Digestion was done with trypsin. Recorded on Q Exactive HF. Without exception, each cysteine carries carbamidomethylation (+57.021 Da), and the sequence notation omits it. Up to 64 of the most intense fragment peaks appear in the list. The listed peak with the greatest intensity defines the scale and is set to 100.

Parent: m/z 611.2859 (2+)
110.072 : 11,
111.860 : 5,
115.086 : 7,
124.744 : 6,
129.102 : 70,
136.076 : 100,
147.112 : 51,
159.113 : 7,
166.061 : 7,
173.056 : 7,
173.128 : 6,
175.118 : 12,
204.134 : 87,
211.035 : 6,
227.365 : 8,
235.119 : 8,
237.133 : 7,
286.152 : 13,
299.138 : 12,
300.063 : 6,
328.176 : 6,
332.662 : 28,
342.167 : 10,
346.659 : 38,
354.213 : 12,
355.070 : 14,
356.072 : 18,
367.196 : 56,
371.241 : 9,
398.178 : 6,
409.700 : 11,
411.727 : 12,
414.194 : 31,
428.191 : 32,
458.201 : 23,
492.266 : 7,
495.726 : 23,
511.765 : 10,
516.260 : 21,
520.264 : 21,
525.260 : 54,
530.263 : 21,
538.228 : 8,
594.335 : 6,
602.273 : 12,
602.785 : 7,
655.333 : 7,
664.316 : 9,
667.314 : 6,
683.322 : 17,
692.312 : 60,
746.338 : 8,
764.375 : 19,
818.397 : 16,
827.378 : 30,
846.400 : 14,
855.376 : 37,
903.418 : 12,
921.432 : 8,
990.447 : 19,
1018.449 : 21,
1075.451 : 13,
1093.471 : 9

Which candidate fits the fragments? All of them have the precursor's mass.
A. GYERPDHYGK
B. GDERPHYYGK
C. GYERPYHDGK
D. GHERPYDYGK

B, sequence GDERPHYYGK. Matched fragment ions of the b and y series: 8 for A, 16 for B, 6 for C and 8 for D.

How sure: 0.99
Peak assignments: 110.072 is immonium H, 129.102 is y1-H2O, 136.076 is immonium Y, 147.112 is y1, 173.056 is b2, 204.134 is y2, 235.119 is int PH, 286.152 is int ER, 346.659 is b6++, 367.196 is y3, 428.191 is b7++, 458.201 is b4, 516.260 is y8-H2O++, 520.264 is int ERPH, 525.260 is y8++, 530.263 is y4, 538.228 is b9++, 602.273 is precursor-H2O++, 664.316 is a6, 667.314 is y5, 692.312 is b6, 764.375 is y6, 827.378 is a7, 855.376 is b7, 990.447 is a8, 1018.449 is b8, 1075.451 is b9